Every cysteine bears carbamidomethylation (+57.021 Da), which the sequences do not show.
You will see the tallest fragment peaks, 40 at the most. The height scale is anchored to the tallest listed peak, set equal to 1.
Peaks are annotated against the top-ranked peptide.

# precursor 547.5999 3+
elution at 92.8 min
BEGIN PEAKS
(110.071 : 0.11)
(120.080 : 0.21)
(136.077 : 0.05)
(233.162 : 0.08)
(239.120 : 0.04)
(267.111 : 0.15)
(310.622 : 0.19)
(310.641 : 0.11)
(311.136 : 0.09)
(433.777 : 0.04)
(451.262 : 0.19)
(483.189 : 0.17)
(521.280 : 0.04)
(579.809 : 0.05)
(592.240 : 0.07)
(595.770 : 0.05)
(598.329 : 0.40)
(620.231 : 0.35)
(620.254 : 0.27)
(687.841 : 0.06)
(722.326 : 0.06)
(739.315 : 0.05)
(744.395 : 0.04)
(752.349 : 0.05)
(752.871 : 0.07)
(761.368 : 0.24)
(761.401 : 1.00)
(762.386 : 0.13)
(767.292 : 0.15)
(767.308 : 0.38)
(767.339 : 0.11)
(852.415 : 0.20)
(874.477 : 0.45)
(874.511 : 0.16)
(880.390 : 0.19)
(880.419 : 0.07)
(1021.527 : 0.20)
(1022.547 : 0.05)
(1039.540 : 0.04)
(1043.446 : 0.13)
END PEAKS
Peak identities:
  451.26 y3 +YLR
  598.33 y4 +F
  761.40 y5 +Y
  874.48 y6 +I
  1021.53 y7 +F
  579.81 y8^2 +H
  687.84 y10^2 +SE
  752.35 y11^2 +E
  267.11 b2 +HE
  483.19 b4 +SE
  620.23 b5 +H
  310.62 b5^2
  767.31 b6 +F
  880.39 b7 +I
  1043.45 b8 +Y
  595.77 b9^2 +F
  592.24 a5
  739.32 a6
  311.14 internal YF
  110.07 imm. H
  120.08 imm. F
  136.08 imm. Y
Best candidate: HESEHFIYFYLR - very high
Chemical formula: C79H105N19O20
Intensity explained: 71%
Backbone bonds with an ion: 8 of 11
Source protein: Dynein light chain (D915_005913, A0A4E0R6Q2)
Residues: 68-79
Protein's organism: Fasciola hepatica
Precursor neutral mass: 1639.778 Da
Residues whose order the peaks leave open: S3-E4, Y10-R12

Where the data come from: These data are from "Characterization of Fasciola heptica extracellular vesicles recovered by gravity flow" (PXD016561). Organism: Fasciola hepatica. Extracellular vesicles from 5 h adult worm excretory-secretory culture, concentrated by gravity flow dialysis (1000 kDa) and 0.2 µm filtered; in-solution trypsin digestion, C18 stage tip, nanoLC-ESI-MS/MS on Orbitrap Fusion, Mascot/Scaffold search. Sample conditions: material: extracellular vesicles from excretory-secretory products; time: adult stage, 5 h culture; extract: gravity flow dialysis isolation. Proteolytic enzyme: trypsin.